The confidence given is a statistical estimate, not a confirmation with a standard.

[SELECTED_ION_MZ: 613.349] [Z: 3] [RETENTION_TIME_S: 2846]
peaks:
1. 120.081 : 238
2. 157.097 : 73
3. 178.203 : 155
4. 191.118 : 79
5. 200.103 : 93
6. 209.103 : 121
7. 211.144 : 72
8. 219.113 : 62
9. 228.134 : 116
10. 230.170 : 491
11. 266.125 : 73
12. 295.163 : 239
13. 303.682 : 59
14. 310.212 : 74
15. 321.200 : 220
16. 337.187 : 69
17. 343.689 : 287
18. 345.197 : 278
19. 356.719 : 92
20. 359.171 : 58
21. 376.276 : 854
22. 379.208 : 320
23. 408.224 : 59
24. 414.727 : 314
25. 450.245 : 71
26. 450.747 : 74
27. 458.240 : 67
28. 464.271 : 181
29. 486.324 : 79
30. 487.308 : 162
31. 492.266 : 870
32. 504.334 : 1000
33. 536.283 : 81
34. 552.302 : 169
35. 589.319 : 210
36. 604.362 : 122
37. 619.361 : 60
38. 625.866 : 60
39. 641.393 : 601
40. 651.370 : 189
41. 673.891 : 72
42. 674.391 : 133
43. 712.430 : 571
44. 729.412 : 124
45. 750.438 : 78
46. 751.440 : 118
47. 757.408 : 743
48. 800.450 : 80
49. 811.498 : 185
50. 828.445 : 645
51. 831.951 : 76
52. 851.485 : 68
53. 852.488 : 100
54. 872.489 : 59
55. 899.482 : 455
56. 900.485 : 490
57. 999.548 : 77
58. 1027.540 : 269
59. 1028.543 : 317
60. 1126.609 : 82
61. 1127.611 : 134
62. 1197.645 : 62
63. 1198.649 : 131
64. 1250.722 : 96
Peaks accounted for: 376.276 -> y1 | 504.334 -> y2 | 641.393 -> y3 | 321.200 -> y3 2+ | 712.430 -> y4 | 356.719 -> y4 2+ | 811.498 -> y5 | 673.891 -> y11 2+ | 345.197 -> b1 | 492.266 -> b2 | 589.319 -> b3 | 757.408 -> b5 | 828.445 -> b6 | 899.482 -> b7 | 1027.540 -> b8 | 1126.609 -> b9 | 1197.645 -> b10 | 486.324 -> y2-H2O | 487.308 -> y2-NH3 | 464.271 -> a2 | 729.412 -> a5 | 800.450 -> a6 | 999.548 -> a8 | 200.103 -> int. AQ | 209.103 -> int. AH | 228.134 -> int. QV | 266.125 -> int. HQ | 337.187 -> int. PPAA | 408.224 -> int. PPAAA | 536.283 -> int. PPAAAQ | 120.081 -> imm(F) | 230.170 -> whole tag | 900.485 -> b7 M+1 | 1028.543 -> b8 M+1
Top candidate: [TMT6plex]-DFPPAAAQVAHQK[TMT6plex], secure, 99%
Mods: a TMT 6/10/11-plex tag on the N-terminus and a TMT 6/10/11-plex tag on K13
Chemical formula: C78[13C]8H134N20[15N]2O22
Protein match: Death-associated protein 1 (Dap, Q91XC8)

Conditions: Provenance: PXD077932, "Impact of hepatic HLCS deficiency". Species sampled: Mus musculus. Conditions of this sample: run type: fraction series; material: liver; genotype: Hlcs floxed; time: 24 h fasted; tmt mix: eGFP-injected control and iCre-injected Hlcs liver knockout; fraction: 3. Digestion of the proteins employed trypsin. The instrument was Orbitrap Fusion Lumos, and the fragmentation method was HCD.